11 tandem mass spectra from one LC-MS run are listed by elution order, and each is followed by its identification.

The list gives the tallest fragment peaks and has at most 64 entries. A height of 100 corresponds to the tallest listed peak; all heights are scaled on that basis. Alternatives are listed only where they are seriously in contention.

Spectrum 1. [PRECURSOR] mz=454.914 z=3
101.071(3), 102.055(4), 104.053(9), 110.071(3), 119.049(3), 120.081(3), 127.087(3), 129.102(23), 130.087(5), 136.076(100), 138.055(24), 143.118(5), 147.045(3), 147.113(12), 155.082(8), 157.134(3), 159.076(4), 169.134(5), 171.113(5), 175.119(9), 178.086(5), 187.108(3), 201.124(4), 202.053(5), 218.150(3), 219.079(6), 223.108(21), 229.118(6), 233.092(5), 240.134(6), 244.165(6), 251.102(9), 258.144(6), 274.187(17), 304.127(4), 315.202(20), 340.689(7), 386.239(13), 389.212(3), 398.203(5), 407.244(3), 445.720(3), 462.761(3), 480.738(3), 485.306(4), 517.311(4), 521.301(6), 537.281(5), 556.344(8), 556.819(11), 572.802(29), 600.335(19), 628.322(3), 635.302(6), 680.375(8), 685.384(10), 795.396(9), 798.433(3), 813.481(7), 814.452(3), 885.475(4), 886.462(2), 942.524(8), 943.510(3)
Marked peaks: 147.113 y1 +K; 218.150 y2 +A; 315.202 y3 +P; 386.239 y4 +A; 485.306 y5 +V; 556.344 y6 +A; 685.384 y7 +E; 813.481 y8 +K; 407.244 y8²⁺; 942.524 y9 +E; 521.301 y10²⁺ +V; 556.819 y11²⁺ +A; 600.335 y12²⁺ +S; 251.102 b2 +YS; 129.102 y1-H2O; 130.087 y1-NH3; 201.124 y2-NH3; 462.761 y9-H2O²⁺; 233.092 b2-H2O; 304.127 b3-H2O; 480.738 b9-NH3²⁺; 223.108 a2; 143.118 internal-AV-CO; 159.076 internal-SA; 171.113 internal-AV; 240.134 internal-APA; 258.144 internal-EK; 102.055 imm(E); 136.076 imm(Y)
Possible peptides:
  YSAVEKEAVAPAK | confident, 99%
Another precursor seems to contribute: IDYKDVR [z=2] - 175.119 y1; 229.118 b2; 274.187 y2; 389.212 y3; 517.311 y4; 635.302 b5; 680.375 y5; 795.396 y6

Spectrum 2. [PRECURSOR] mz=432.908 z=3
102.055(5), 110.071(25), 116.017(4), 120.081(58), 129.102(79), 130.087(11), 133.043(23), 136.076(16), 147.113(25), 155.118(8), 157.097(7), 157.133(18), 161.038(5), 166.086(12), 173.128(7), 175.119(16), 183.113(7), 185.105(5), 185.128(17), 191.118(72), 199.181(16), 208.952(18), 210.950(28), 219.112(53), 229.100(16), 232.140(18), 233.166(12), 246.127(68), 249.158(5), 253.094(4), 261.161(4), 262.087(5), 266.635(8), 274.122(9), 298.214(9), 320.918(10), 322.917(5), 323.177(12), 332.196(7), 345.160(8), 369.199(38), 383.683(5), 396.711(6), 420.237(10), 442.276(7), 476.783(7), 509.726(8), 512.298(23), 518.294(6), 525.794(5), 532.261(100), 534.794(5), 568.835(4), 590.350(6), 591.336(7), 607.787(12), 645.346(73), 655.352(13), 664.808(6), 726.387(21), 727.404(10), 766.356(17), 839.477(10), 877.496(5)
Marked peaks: 147.113 y1 +K; 518.294 y4 +DQK; 655.352 y5 +H; 726.387 y6 +A; 839.477 y7 +I; 420.237 y7²⁺; 476.783 y8²⁺ +L; 512.298 y9²⁺ +A; 568.835 y10²⁺ +L; 274.122 b2 +C(cam)L; 345.160 b3 +A; 129.102 y1-H2O; 130.087 y1-NH3; 133.043 a1; 246.127 a2; 298.214 internal-LAL; 110.071 imm(H)
Possible peptides:
  C(cam)LALIAHDQKK | confident, 99%

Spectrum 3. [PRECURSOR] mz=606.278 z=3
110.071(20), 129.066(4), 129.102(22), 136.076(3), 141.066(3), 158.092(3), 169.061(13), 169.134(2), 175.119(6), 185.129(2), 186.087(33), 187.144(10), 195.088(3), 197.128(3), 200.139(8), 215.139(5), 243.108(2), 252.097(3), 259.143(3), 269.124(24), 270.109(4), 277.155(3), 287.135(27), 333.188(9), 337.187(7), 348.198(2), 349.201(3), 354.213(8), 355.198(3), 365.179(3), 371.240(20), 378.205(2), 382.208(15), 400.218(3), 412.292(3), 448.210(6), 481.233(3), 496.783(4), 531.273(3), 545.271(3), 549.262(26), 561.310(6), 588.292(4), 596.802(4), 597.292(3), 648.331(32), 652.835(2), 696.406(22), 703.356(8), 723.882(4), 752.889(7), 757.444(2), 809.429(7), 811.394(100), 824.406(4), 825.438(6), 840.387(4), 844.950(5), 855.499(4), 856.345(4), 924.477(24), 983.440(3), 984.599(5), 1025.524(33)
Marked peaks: 175.119 y1 +R; 824.406 y6; 481.233 y7²⁺ +H; 840.387 y14²⁺; 195.088 b2 +HG; 856.345 b8; 158.092 y1-NH3; 169.061 b3-H2O²⁺; 270.109 b5-H2O²⁺; 110.071 imm(H); 136.076 imm(Y)
Possible peptides:
  HGC(cam)TTALDHQYNFPR | probable, 90%
Another precursor seems to contribute: GQTIYVTDASR [z=2] - 186.087 b2; 287.135 b3; 333.188 y3; 400.218 b4; 549.262 y5; 648.331 y6; 811.394 y7; 924.477 y8; 1025.524 y9

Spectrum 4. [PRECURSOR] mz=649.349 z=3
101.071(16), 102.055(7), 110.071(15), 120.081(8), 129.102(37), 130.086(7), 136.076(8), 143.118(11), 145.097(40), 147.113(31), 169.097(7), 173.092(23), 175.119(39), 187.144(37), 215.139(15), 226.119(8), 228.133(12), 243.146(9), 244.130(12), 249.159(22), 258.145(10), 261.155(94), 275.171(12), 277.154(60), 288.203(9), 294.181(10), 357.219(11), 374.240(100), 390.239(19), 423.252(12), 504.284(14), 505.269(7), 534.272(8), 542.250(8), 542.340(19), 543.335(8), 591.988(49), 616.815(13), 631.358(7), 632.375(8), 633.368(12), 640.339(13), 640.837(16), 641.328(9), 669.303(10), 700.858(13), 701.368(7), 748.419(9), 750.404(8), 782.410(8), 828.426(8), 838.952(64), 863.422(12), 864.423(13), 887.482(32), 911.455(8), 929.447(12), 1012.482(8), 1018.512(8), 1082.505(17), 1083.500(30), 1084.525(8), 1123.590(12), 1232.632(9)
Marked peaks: 147.113 y1 +K; 275.171 y2 +Q; 374.240 y3 +V; 838.952 y15²⁺; 887.482 y16²⁺ +P; 591.988 y16³⁺; 173.092 b2 +TA; 129.102 y1-H2O; 130.086 y1-NH3; 258.145 y2-NH3; 782.410 y7-H2O; 911.455 y8-H2O; 145.097 a2; 294.181 internal-PPV; 101.071 imm(Q); 102.055 imm(E)
Possible peptides:
  TAPPVRAPVQEEEPAVQK | probable, 90%

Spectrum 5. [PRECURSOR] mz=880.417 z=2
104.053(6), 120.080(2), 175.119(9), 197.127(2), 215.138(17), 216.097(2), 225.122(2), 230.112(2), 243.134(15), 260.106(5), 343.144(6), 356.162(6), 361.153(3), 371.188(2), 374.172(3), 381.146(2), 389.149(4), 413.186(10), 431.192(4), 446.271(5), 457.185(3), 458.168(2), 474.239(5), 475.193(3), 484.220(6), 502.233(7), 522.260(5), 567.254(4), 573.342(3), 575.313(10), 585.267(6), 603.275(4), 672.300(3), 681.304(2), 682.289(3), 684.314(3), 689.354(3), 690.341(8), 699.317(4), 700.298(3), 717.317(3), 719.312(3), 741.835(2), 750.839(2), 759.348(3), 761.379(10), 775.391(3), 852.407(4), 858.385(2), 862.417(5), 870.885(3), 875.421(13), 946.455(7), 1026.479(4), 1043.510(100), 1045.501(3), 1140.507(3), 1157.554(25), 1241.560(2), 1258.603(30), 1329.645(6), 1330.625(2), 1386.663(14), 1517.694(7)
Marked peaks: 175.119 y1 +R; 446.271 y4 +GTI; 575.313 y5 +E; 690.341 y6 +D; 761.379 y7 +A; 875.421 y8 +N; 946.455 y9 +A; 1043.510 y10 +P; 522.260 y10²⁺; 1157.554 y11 +N; 1258.603 y12 +T; 1329.645 y13 +A; 1386.663 y14 +G; 1517.694 y15 +M; 759.348 y15²⁺; 243.134 b2 +EI; 374.172 b3 +M; 431.192 b4 +G; 502.233 b5 +A; 603.275 b6 +T; 717.317 b7 +N; 858.385 y8-NH3; 1026.479 y10-NH3; 1241.560 y12-NH3; 750.839 y15-NH3²⁺; 225.122 b2-H2O; 356.162 b3-H2O; 413.186 b4-H2O; 484.220 b5-H2O; 585.267 b6-H2O; 699.317 b7-H2O; 700.298 b7-NH3; 215.138 a2; 474.239 a5; 216.097 internal-TN; 230.112 internal-GAT; 260.106 internal-MGA; 361.153 internal-MGAT; 104.053 imm(M)
Possible peptides:
  EIMGATNPANADEGTIR | confident, 99%

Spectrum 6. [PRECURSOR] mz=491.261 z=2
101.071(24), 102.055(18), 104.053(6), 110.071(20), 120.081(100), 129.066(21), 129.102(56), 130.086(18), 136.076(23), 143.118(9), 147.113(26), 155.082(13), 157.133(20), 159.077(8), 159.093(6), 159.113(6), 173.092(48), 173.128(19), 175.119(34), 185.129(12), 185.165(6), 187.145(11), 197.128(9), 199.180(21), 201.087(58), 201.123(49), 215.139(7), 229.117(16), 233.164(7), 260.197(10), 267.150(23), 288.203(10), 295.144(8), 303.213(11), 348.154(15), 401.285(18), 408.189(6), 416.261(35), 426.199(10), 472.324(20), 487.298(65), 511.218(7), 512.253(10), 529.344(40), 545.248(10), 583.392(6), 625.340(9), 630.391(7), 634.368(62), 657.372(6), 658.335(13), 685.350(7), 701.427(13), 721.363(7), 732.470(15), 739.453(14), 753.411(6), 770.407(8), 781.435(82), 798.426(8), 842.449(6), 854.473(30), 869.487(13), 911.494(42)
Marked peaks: 175.119 y1 +R; 416.261 y4 +GLA; 487.298 y5 +A; 634.368 y6 +F; 781.435 y7 +F; 201.087 b2 +AE; 348.154 b3 +F; 173.092 a2; 102.055 imm(E); 120.081 imm(F)
Possible peptides:
  AEFFAGLAR | confident, 99%
Another precursor seems to contribute: RLDC(cam)LLAIVDKR [z=3] - 303.213 y2; 545.248 b4; 630.391 y5; 658.335 b5; 701.427 y6; 842.449 b7

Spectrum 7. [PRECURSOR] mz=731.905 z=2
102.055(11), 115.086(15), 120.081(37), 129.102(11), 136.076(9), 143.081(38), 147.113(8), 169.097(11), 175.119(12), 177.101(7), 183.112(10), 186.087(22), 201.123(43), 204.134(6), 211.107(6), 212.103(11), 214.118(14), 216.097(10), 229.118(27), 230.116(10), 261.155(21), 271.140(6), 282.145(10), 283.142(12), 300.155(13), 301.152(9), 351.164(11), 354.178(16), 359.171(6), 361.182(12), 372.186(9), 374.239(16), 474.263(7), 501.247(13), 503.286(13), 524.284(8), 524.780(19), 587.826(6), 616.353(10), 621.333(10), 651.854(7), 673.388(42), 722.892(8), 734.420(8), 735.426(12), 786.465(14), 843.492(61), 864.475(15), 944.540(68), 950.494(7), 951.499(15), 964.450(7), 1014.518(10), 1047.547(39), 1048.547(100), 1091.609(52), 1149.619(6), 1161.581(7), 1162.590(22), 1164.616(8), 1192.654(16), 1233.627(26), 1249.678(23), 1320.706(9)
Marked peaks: 147.113 y1 +K; 204.134 y2 +G; 261.155 y3 +G; 374.239 y4 +L; 503.286 y5 +E; 673.388 y7 +GL; 786.465 y8 +L; 843.492 y9 +G; 944.540 y10 +T; 1091.609 y11 +F; 1192.654 y12 +T; 1249.678 y13 +G; 1320.706 y14 +A; 143.081 b2 +AA; 214.118 b3 +A; 271.140 b4 +G; 372.186 b5 +T; 129.102 y1-H2O; 587.826 y12-H2O²⁺; 651.854 y14-H2O²⁺; 354.178 b5-H2O; 501.247 b6-H2O; 115.086 a2; 722.892 precursor-H2O²⁺; 301.152 internal-AAGT; 102.055 imm(E); 120.081 imm(F)
Possible peptides:
  AAAGTFTGLGLELGGK | probable, 90%
Another precursor seems to contribute: EVANPSELFLGER [z=2] - 175.119 y1; 229.118 b2; 300.155 b3; 361.182 y3; 474.263 y4; 621.333 y5; 734.420 y6; 950.494 y8; 1047.547 y9; 1161.581 y10

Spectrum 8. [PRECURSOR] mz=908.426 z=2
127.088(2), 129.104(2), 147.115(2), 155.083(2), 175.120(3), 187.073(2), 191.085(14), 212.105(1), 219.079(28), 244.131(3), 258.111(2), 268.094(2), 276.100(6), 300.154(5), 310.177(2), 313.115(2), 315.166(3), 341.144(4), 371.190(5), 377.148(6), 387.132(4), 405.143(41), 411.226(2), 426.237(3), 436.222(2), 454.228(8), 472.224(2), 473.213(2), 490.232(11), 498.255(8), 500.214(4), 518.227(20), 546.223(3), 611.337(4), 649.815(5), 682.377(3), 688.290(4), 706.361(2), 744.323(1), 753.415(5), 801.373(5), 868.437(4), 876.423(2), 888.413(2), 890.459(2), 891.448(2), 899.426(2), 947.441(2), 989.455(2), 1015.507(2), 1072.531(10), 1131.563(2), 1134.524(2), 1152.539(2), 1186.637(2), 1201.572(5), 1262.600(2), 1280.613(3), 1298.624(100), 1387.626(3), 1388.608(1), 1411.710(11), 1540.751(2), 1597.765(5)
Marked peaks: 147.115 y1 +K; 310.177 y2 +Y; 411.226 y3 +T; 498.255 y4 +S; 611.337 y5 +I; 682.377 y6 +A; 753.415 y7 +A; 868.437 y8 +D; 1015.507 y9 +F; 1072.531 y10 +G; 1201.572 y11 +E; 1298.624 y12 +P; 649.815 y12²⁺; 1411.710 y13 +L; 706.361 y13²⁺; 1540.751 y14 +E; 1597.765 y15 +G; 219.079 b2 +M(ox)A; 276.100 b3 +G; 405.143 b4 +E; 518.227 b5 +L; 744.323 b7 +PE; 1280.613 y12-H2O; 212.105 b3-CH4SO; 341.144 b4-CH4SO; 387.132 b4-H2O; 454.228 b5-CH4SO; 500.214 b5-H2O; 1387.626 b14-H2O; 191.085 a2; 377.148 a4; 490.232 a5; 876.423 precursor-CH4SO²⁺; 899.426 precursor-H2O²⁺; 300.154 internal-GEL; 371.190 internal-AGEL; 546.223 internal-PEGFD
Possible peptides:
  M(ox)AGELPEGFDAAISTYK | confident, 99%

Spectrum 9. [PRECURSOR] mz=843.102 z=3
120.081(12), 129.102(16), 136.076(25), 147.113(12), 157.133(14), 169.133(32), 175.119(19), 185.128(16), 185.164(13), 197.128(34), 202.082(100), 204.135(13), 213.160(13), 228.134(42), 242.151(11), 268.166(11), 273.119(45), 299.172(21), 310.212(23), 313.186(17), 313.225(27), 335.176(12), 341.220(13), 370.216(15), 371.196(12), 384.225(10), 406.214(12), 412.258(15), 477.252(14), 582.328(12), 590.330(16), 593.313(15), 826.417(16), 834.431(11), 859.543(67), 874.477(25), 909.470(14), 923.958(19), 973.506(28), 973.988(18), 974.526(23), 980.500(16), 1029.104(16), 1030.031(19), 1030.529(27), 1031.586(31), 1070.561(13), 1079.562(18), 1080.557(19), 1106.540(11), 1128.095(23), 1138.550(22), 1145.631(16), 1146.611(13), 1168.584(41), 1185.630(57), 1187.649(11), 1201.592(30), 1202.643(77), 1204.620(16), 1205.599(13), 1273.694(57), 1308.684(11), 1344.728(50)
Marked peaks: 147.113 y1 +K; 204.135 y2 +G; 335.176 y3 +M; 406.214 y4 +A; 477.252 y5 +A; 590.330 y6 +L; 874.477 y9 +NAV; 1185.630 y12 +PDV; 593.313 y12²⁺; 923.958 y18²⁺; 973.506 y19²⁺ +V; 1030.031 y20²⁺ +L; 1079.562 y21²⁺ +V; 1128.095 y22²⁺ +P; 202.082 b2 +SN; 273.119 b3 +A; 582.328 b6 +PVL; 129.102 y1-H2O; 1070.561 y11-H2O; 1168.584 y12-NH3; 268.166 internal-APV; 310.212 internal-PVL; 384.225 internal-VNAV; 1030.529 y20²⁺ M+1
Possible peptides:
  SNAPVLVDGKDVM(ox)PDVNAVLAAMGK | confident, 99%
Another precursor seems to contribute: VGAIAAGNGDPLFTIIR [z=2] - 175.119 y1; 228.134 b3; 341.220 b4; 412.258 b5; 859.543 y7; 1031.586 y9; 1145.631 y10; 1273.694 y12; 1344.728 y13

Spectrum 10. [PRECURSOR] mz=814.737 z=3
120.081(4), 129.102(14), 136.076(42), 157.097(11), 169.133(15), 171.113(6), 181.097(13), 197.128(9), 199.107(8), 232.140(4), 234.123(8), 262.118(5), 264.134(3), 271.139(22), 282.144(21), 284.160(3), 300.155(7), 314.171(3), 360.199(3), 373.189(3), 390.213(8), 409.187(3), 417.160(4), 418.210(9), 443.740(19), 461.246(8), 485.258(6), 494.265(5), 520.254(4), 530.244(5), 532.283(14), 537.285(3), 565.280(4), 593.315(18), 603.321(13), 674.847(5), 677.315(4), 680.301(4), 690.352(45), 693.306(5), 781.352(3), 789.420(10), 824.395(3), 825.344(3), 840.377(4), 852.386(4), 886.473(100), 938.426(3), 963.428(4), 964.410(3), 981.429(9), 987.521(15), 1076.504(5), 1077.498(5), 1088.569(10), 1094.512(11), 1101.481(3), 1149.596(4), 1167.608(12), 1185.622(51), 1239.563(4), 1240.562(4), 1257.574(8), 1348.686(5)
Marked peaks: 232.140 y2 +GR; 360.199 y3 +Q; 461.246 y4 +T; 532.283 y5 +A; 603.321 y6 +A; 690.352 y7 +S; 789.420 y8 +V; 886.473 y9 +P; 443.740 y9²⁺; 987.521 y10 +T; 494.265 y10²⁺; 1088.569 y11 +T; 1185.622 y12 +P; 593.315 y12²⁺; 1348.686 y13 +Y; 674.847 y13²⁺; 157.097 b2 +GV; 271.139 b3 +N; 418.210 b4 +F; 565.280 b5 +F; 680.301 b6 +D; 781.352 b7 +T; 852.386 b8 +A; 981.429 b9 +E; 1094.512 b10 +L; 1257.574 b11 +Y; 485.258 y10-H2O²⁺; 1167.608 y12-H2O; 963.428 b9-H2O; 964.410 b9-NH3; 1076.504 b10-H2O; 1077.498 b10-NH3; 1239.563 b11-H2O; 1240.562 b11-NH3; 129.102 a2; 390.213 a4; 537.285 a5; 824.395 a8; 169.133 internal-PV-CO; 171.113 internal-PT-CO; 181.097 internal-PT-H2O; 197.128 internal-PV; 199.107 internal-PT; 234.123 internal-NF-CO; 262.118 internal-NF; 282.144 internal-PTT-H2O; 284.160 internal-PVS; 300.155 internal-PTT; 314.171 internal-AEL; 409.187 internal-NFF; 417.160 internal-DTAE; 120.081 imm(F); 136.076 imm(Y)
Possible peptides:
  GVNFFDTAELYPTTPVSAATQGR | confident, 99%

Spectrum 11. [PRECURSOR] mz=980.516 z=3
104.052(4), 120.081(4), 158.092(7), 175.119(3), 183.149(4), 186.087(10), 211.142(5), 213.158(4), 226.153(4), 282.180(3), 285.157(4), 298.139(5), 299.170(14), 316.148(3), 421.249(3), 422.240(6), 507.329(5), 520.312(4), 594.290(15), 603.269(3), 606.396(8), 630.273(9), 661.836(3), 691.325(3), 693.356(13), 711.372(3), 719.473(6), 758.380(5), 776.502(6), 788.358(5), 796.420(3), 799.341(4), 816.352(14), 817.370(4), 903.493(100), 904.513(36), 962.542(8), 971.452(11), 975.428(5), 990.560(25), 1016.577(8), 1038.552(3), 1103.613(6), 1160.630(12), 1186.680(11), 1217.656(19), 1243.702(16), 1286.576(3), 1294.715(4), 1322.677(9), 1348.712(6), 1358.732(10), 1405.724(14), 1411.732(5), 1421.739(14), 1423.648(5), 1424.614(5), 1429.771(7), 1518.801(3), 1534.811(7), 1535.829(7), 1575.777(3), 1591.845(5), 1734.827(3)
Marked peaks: 422.240 y3 +FQK; 594.290 y5 +GD; 693.356 y6 +V; 903.493 y8 +PI; 1016.577 y9 +I; 1103.613 y10 +S; 1160.630 y11 +G; 1217.656 y12 +G; 1348.712 y13 +M; 1405.724 y14 +G; 1518.801 y15 +I; 186.087 b2 +NA; 299.170 b3 +L; 630.273 b6 +SDE; 816.352 b7 +W; 1322.677 b12; 661.836 b12²⁺; 1421.739 b13 +V; 711.372 b13²⁺; 1534.811 b14 +I; 1591.845 b15 +G; 796.420 b15²⁺; 158.092 a2; 788.358 a7; 183.149 internal-IP-CO; 211.142 internal-IP; 213.158 internal-IV; 226.153 internal-PK; 282.180 internal-PAI; 298.139 internal-LSD-H2O; 316.148 internal-LSD; 507.329 internal-PKPAI; 606.396 internal-PKPAIV; 104.052 imm(M); 120.081 imm(F)
Possible peptides:
  NALSDEWPKPAIVIGMGGSIPIVGDFQK | confident, 99%

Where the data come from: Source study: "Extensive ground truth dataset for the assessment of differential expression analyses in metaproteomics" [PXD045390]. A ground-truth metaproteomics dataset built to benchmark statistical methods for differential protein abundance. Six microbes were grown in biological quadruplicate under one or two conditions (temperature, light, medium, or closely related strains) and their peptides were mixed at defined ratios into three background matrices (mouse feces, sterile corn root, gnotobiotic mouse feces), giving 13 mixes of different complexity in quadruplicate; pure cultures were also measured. Protease: trypsin. Data were collected with HCD fragmentation on Orbitrap Exploris 480.